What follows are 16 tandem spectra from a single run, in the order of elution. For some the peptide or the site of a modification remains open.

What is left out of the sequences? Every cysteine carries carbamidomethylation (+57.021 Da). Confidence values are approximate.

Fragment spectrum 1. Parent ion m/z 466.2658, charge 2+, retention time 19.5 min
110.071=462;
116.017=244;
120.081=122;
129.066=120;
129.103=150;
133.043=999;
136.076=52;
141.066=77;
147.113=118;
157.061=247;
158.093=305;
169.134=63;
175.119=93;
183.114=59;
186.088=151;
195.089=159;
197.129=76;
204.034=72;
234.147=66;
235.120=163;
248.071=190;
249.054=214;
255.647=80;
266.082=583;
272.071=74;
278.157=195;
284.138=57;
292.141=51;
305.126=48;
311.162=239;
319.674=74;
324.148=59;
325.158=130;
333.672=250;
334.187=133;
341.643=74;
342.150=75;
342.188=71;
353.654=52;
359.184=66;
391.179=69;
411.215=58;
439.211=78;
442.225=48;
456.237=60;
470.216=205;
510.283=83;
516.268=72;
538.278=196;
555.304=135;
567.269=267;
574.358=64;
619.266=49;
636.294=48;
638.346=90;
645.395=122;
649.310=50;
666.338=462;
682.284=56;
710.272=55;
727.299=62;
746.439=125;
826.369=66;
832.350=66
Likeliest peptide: NATAGGIISK, moderate
Identified fragments:
y1: 147.113
y2: 234.147
y6: 574.358
y7: 645.395
y8: 746.439
b2: 186.088
y1-H2O: 129.103
a2: 158.093

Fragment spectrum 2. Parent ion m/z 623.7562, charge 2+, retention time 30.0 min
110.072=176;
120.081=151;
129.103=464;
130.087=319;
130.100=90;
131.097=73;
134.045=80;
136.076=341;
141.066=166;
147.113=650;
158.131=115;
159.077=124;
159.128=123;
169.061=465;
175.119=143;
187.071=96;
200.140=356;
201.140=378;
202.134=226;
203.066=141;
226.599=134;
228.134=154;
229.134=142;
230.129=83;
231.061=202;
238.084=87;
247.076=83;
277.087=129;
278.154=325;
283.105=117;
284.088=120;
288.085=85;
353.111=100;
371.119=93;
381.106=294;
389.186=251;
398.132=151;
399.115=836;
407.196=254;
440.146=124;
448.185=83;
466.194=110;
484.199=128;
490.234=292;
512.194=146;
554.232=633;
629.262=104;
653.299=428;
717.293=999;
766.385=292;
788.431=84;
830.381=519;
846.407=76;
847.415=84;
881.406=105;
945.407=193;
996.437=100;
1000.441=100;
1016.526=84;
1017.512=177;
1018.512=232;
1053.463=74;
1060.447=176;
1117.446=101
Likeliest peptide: MDYDTDVMEK, very low
Identified fragments:
y1: 147.113
y3: 407.196
y8: 1000.441
b2: 247.076
y1-H2O: 129.103
y1-NH3: 130.087
y3-H2O: 389.186
immonium Y: 136.076

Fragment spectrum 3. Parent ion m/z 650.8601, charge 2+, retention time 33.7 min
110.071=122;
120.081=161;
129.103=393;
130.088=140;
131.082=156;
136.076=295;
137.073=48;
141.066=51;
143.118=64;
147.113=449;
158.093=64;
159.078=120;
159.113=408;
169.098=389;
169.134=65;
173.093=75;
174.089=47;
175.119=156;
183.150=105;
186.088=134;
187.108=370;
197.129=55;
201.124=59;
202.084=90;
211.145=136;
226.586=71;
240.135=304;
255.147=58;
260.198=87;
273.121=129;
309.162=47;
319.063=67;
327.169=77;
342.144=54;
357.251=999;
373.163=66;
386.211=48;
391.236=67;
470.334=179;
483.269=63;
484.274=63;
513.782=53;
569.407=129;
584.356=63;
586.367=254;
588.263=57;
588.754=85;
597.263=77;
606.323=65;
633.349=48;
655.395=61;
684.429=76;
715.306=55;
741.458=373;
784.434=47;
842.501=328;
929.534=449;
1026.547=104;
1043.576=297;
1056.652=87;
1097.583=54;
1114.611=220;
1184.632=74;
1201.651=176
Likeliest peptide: VSANSTGDVLPIK, very high
Mods: none | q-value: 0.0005
Identified fragments:
y1: 147.113
y2: 260.198
y3: 357.251
y4: 470.334
y5: 569.407
y6: 684.429
y7: 741.458
y8: 842.501
y9: 929.534
y10: 1043.576
y11: 1114.611
y12: 1201.651
b2: 187.108
y1-H2O: 129.103
y1-NH3: 130.088
y10-NH3: 1026.547
y10-NH3²⁺: 513.782
y11-NH3: 1097.583
y12-NH3: 1184.632
b2-H2O: 169.098
b3-H2O: 240.135
a2: 159.113
int. SA-CO: 131.082
int. SA-H2O: 141.066
int. AN-CO: 158.093
int. SA: 159.078
int. NS-CO: 174.089
int. LP-CO: 183.150
int. AN: 186.088
int. NS: 202.084
int. LP: 211.145
int. SAN: 273.121

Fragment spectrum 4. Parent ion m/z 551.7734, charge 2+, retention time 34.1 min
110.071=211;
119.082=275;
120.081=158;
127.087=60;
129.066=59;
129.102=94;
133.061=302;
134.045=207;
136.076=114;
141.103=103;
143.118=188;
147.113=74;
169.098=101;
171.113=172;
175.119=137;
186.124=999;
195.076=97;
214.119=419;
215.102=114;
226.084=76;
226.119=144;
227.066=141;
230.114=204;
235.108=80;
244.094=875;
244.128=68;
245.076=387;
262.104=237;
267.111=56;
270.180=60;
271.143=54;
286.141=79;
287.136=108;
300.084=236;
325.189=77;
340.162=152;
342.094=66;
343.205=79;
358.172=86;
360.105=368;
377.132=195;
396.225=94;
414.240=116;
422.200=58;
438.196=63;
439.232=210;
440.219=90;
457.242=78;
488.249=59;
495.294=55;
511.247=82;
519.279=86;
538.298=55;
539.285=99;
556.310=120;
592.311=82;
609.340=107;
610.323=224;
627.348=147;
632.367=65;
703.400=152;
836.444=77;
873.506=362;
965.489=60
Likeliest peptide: NVGSVVAVDQD, very high
Mods: none | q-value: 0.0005
Identified fragments:
y1: 134.045
y2: 262.104
y3: 377.132
b2: 214.119
b3: 271.143
b4: 358.172
b5: 457.242
b6: 556.310
b7: 627.348
y2-H2O: 244.094
y2-NH3: 245.076
y3-NH3: 360.105
b4-H2O: 340.162
b5-H2O: 439.232
b5-NH3: 440.219
b6-H2O: 538.298
b6-NH3: 539.285
b7-H2O: 609.340
b7-NH3: 610.323
a2: 186.124
int. VA-CO: 143.118
int. VA: 171.113
int. VD: 215.102
int. VGS-H2O: 226.119
int. VGS: 244.128
int. VVA: 270.180
int. AVD: 286.141

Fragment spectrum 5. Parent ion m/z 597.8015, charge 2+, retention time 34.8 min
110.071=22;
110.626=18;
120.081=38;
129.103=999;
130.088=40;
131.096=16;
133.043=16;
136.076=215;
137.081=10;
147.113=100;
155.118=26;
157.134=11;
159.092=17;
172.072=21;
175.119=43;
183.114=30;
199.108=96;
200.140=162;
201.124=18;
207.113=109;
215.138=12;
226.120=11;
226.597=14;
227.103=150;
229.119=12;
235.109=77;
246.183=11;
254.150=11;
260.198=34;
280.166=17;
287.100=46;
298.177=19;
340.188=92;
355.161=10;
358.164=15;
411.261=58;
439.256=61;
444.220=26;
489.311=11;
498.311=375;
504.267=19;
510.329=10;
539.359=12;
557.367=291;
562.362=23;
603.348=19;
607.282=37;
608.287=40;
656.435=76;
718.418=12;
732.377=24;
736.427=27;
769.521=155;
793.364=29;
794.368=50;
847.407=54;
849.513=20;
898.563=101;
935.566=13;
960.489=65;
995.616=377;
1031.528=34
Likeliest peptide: YALDEVEEVK, high
Mods: none | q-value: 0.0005
Identified fragments:
y1: 147.113
y2: 246.183
y4: 504.267
y6: 732.377
y7: 847.407
y8: 960.489
y9: 1031.528
b2: 235.109
y1-H2O: 129.103
y1-NH3: 130.088
a2: 207.113
immonium Y: 136.076
immonium Y 13C: 137.081

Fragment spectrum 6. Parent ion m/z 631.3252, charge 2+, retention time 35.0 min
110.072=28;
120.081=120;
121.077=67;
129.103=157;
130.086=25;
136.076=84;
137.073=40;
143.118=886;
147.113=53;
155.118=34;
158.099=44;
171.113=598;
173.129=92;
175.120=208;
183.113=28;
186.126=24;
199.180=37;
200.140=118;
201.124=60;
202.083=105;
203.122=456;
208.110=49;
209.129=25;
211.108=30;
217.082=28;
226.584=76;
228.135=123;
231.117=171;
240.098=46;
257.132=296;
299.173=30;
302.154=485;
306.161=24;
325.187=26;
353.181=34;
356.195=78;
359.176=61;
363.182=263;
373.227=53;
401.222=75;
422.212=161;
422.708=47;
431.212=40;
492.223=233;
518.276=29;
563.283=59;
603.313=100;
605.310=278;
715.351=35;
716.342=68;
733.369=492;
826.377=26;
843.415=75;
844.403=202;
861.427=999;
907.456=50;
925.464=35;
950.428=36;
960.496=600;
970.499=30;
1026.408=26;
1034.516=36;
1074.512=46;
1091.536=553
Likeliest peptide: AVMVQQIEGMR, very high
Mods: none | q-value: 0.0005
Identified fragments:
y1: 175.120
y2: 306.161
y3: 363.182
y4: 492.223
y5: 605.310
y6: 733.369
y7: 861.427
y8: 960.496
y9: 1091.536
b2: 171.113
b3: 302.154
b4: 401.222
y6-H2O: 715.351
y6-NH3: 716.342
y7-H2O: 843.415
y7-NH3: 844.403
y7-H2O²⁺: 422.212
y7-NH3²⁺: 422.708
y9-NH3: 1074.512
a2: 143.118
a4: 373.227
int. VQ-CO: 200.140
int. VM-CO: 203.122
int. VQ: 228.135
int. VM: 231.117
int. VQQ: 356.195
int. MVQ: 359.176

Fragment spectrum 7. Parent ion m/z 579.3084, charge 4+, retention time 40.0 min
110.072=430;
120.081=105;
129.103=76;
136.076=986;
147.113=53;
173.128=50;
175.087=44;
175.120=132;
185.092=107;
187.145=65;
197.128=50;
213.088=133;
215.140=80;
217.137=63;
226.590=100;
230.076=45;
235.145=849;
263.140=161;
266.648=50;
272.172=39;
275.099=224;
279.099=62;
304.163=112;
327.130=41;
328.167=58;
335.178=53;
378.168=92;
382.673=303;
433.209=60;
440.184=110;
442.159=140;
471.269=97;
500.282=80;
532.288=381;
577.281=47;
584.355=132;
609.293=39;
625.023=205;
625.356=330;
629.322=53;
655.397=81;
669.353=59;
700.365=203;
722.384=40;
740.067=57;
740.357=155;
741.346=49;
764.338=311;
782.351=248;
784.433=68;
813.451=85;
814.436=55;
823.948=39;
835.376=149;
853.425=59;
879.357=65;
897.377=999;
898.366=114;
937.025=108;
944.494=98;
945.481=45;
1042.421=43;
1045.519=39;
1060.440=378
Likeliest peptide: PDNDPELARPVIGGLTHPYPR, moderate
Identified fragments:
y1: 175.120
y2: 272.172
y4: 532.288
y4²⁺: 266.648
y5: 669.353
y5²⁺: 335.178
y17²⁺: 937.025
y17³⁺: 625.023
b2: 213.088
b3: 327.130
b4: 442.159
b16-H2O²⁺: 814.436
a2: 185.092
immonium H: 110.072
immonium Y: 136.076
y17³⁺ 13C: 625.356

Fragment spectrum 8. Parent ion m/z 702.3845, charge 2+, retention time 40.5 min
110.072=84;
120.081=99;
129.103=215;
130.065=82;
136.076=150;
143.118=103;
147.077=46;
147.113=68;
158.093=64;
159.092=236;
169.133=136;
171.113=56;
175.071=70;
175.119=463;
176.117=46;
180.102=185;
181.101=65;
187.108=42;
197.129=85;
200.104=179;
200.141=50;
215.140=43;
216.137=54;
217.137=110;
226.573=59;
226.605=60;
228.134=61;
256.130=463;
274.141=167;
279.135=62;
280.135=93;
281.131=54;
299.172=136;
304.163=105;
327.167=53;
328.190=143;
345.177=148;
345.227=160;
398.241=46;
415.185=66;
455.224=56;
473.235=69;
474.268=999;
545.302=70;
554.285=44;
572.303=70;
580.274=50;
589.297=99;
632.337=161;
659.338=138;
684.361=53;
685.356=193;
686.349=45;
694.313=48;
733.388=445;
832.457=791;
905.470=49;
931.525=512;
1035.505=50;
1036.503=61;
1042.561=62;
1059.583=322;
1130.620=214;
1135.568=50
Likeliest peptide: SSVAQVVTSLQER, very high
Mods: none | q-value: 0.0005 | Protein match: ATP synthase subunit alpha, chloroplastic (atpA, P56757) | Position in protein: 204-216
Identified fragments:
y1: 175.119
y2: 304.163
y4: 545.302
y5: 632.337
y6: 733.388
y7: 832.457
y8: 931.525
y9: 1059.583
y10: 1130.620
b2: 175.071
b3: 274.141
b4: 345.177
b5: 473.235
b6: 572.303
y1-NH3: 158.093
y9-NH3: 1042.561
b3-H2O: 256.130
b4-H2O: 327.167
b5-H2O: 455.224
a2: 147.077
int. VA-CO: 143.118
int. VA: 171.113
int. SV: 187.108
int. AQ: 200.104
int. QV-CO: 200.141
int. QV: 228.134
int. VAQ: 299.172
int. VAQV: 398.241

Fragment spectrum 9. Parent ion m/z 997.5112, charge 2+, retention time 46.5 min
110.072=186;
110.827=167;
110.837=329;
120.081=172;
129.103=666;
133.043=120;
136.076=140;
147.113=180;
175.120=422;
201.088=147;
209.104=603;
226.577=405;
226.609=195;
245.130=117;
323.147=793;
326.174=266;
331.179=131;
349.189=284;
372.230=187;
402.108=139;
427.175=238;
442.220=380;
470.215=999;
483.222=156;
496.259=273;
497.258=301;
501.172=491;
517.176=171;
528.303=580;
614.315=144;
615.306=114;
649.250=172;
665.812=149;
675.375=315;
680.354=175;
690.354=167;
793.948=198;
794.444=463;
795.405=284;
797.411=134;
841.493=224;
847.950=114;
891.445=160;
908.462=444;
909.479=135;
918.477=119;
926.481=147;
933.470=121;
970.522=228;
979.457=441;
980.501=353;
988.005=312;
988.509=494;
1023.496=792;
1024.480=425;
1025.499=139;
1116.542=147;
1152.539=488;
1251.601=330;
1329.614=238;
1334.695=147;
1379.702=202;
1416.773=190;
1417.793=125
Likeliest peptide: EAVSGGLKVEPGFSPFSER selected as M+1, high
Mods: none | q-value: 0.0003
Identified fragments:
y1: 175.120
y9: 1023.496
y10: 1152.539
y11: 1251.601
y12: 1379.702
y12²⁺: 690.354
b2: 201.088
b7: 614.315
b10: 970.522
y15-NH3²⁺: 795.405
b6-H2O: 483.222
parent-H2O²⁺: 988.005
int. VEP: 326.174
immonium F: 120.081
parent-H2O²⁺ 13C: 988.509

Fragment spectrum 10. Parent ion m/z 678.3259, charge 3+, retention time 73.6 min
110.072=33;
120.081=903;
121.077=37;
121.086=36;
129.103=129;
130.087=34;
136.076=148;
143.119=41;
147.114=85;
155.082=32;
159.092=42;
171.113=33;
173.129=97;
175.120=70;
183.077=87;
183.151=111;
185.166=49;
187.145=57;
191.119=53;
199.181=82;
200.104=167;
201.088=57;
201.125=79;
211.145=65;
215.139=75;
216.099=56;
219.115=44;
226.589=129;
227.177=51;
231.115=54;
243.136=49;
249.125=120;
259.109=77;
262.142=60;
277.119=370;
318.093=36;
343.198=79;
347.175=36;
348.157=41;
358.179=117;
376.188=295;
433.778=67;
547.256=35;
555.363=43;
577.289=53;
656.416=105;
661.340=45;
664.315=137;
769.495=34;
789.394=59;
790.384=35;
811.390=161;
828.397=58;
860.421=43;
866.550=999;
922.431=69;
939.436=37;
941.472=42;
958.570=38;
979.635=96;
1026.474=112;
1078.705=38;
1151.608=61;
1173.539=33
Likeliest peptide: AQFAELEAFSQFSSDLDK, very high
Mods: none | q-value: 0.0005 | Protein match: ATP synthase subunit alpha, chloroplastic (atpA, P56757) | Position in protein: 388-405
Identified fragments:
y1: 147.114
y2: 262.142
y5: 577.289
y6: 664.315
y7: 811.390
y8: 939.436
y9: 1026.474
y10: 1173.539
b2: 200.104
b3: 347.175
b5: 547.256
b7: 789.394
b8: 860.421
y1-H2O: 129.103
y1-NH3: 130.087
y8-NH3: 922.431
b2-NH3: 183.077
int. FAE: 348.157
immonium F: 120.081
immonium F 13C: 121.086

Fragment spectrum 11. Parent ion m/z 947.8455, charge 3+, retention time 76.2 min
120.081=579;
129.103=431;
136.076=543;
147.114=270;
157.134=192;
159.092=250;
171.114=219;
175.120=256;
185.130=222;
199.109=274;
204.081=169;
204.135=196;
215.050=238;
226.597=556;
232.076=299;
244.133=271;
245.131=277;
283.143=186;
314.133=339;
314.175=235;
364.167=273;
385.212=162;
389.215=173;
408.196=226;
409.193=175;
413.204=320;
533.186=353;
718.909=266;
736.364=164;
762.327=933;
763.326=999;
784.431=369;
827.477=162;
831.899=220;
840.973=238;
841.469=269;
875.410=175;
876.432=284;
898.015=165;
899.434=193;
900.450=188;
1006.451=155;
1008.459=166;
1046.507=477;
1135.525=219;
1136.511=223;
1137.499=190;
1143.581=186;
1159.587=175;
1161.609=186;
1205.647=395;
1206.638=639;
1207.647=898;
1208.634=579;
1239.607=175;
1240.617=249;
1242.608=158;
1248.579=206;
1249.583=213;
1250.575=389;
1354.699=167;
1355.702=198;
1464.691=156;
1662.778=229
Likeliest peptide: LAEIKHSRLAM[+15.9949]VAMLIFYFEAGQGK selected as M+2, high
Mods: oxidation on M11
Identified fragments:
y1: 147.114
y2: 204.135
y4: 389.215
y7: 736.364
y8: 899.434
y9: 1046.507
y10: 1159.587
b2: 185.130
b3: 314.175
b13²⁺: 718.909
b14²⁺: 784.431
b15²⁺: 840.973
y1-H2O: 129.103
y24-H2O²⁺: 1354.699
a2: 157.134
immonium F: 120.081
immonium Y: 136.076
b15²⁺ 13C: 841.469

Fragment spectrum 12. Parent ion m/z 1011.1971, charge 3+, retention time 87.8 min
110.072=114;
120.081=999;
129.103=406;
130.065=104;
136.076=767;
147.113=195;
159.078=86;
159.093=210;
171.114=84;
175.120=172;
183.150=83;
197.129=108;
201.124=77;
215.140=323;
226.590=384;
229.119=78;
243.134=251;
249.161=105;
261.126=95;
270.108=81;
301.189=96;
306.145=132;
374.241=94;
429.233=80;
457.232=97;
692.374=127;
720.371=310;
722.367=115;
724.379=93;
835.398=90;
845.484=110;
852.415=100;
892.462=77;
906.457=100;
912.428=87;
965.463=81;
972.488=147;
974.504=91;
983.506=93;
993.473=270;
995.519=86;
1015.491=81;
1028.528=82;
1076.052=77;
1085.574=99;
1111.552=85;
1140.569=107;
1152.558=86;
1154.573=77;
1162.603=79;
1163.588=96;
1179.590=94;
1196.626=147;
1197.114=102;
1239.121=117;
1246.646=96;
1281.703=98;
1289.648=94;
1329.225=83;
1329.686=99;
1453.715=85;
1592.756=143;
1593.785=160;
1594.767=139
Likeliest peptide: TGFFSVLESDLLKPETIMEACTSVGVAK selected as M+2, moderate
Identified fragments:
y1: 147.113
y4: 374.241
y9: 892.462
y11: 1152.558
y15: 1592.756
b2: 159.078
b3: 306.145
y1-H2O: 129.103
y2-NH3: 201.124
y16-NH3²⁺: 852.415
immonium F: 120.081

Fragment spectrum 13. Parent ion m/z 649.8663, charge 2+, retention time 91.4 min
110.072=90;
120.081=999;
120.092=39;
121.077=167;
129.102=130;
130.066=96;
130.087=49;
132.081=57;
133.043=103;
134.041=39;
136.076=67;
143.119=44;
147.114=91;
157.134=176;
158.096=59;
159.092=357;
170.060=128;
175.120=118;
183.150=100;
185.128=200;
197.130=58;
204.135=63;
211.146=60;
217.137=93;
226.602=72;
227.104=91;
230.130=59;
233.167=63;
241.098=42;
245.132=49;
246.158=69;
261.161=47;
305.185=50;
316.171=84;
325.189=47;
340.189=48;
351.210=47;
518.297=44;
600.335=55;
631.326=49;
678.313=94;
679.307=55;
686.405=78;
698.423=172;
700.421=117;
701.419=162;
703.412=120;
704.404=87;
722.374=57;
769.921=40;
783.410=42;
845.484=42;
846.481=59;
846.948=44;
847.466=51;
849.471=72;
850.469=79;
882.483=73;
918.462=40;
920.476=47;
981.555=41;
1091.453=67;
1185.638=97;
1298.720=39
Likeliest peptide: LGFVVQHNVTGK, high
Mods: none | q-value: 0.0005
Identified fragments:
y1: 147.114
y2: 204.135
y3: 305.185
y5: 518.297
y7: 783.410
y8: 882.483
y9: 981.555
y11: 1185.638
y1-H2O: 129.102
y1-NH3: 130.087
a2: 143.119
immonium H: 110.072
immonium F: 120.081

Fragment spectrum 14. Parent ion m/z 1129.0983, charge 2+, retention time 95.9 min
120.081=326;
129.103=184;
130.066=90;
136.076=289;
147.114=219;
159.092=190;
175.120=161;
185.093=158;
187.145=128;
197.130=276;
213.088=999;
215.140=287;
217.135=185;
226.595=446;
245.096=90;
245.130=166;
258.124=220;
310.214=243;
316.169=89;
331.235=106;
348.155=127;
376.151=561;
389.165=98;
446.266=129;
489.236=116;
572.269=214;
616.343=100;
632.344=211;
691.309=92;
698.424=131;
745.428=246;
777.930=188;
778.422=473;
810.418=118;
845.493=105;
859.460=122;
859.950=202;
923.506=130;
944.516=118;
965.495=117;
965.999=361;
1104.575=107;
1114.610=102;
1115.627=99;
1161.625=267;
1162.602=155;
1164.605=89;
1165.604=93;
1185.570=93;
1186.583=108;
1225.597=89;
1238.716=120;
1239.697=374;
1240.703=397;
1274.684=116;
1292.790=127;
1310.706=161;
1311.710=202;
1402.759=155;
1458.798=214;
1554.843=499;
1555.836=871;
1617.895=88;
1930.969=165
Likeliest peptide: LTIPDYPFAND[-18.0106]GLILWDAIK, high
Mods: dehydration on D11 | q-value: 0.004
Identified fragments:
y1: 147.114
y3: 331.235
y4: 446.266
y5: 632.344
y6: 745.428
y11: 1239.697
y12: 1310.706
y14: 1554.843
y14²⁺: 777.930
y15²⁺: 859.460
y17²⁺: 965.495
b2: 215.140
y1-H2O: 129.103
b2-H2O: 197.130
b3-H2O: 310.214
a2: 187.145
int. PFA: 316.169
int. PDY: 376.151
int. IPDY: 489.236
int. PDYPFA: 691.309
immonium F: 120.081
immonium Y: 136.076
immonium W: 159.092
y11 13C: 1240.703
y12 13C: 1311.710
y14 13C: 1555.836

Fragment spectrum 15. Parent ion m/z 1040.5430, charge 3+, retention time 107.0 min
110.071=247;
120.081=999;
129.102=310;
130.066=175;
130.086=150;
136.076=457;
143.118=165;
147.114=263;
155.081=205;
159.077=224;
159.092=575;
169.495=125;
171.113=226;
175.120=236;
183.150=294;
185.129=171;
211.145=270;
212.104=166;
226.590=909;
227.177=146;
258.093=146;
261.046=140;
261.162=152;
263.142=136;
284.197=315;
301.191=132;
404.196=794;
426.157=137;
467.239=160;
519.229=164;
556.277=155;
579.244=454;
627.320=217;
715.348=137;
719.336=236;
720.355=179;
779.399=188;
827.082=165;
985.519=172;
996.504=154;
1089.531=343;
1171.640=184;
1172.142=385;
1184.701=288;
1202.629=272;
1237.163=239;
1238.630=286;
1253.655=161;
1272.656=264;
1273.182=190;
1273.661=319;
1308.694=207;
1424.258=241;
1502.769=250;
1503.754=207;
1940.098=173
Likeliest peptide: TGLGSSAAMTTAVVAALLHYLGVVDLSDPCK selected as M+2, high
Mods: only the fixed ones | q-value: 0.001
Identified fragments:
y1: 147.114
y3: 404.196
y4: 519.229
y6: 719.336
y10: 1089.531
y11: 1202.629
y18²⁺: 985.519
y22²⁺: 1171.640
y23²⁺: 1237.163
y24²⁺: 1272.656
b2: 159.077
b17: 1502.769
y1-H2O: 129.102
y1-NH3: 130.086
b7-H2O: 556.277
b8-H2O: 627.320
immonium H: 110.071
immonium Y: 136.076
y22²⁺ 13C: 1172.142

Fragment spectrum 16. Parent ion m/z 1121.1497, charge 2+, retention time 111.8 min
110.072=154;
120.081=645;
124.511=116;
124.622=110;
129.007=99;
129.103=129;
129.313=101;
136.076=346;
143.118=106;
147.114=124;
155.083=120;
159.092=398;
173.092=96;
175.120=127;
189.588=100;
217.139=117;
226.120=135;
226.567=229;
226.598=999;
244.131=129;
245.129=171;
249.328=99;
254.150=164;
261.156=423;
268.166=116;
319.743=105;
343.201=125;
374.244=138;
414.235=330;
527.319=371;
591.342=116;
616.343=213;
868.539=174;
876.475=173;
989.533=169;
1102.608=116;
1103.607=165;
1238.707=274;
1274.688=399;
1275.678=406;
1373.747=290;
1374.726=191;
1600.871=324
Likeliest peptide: AVTAALLNLVGDLICQLTINK selected as M+1, high
Mods: only the fixed ones | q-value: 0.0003
Identified fragments:
y1: 147.114
y2: 261.156
y3: 374.244
y7: 876.475
y8: 989.533
y9: 1102.608
y11: 1274.688
y12: 1373.747
y14: 1600.871
b4: 343.201
b5: 414.235
b6: 527.319
y1-H2O: 129.103
y2-NH3: 244.131
b3-H2O: 254.150
a2: 143.118
y9 13C: 1103.607

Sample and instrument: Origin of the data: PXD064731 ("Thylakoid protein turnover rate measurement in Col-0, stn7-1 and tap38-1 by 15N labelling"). Taxon: Arabidopsis thaliana. The proteins had been digested by trypsin. Spectra from Orbitrap Exploris 240, fragmentation method HCD.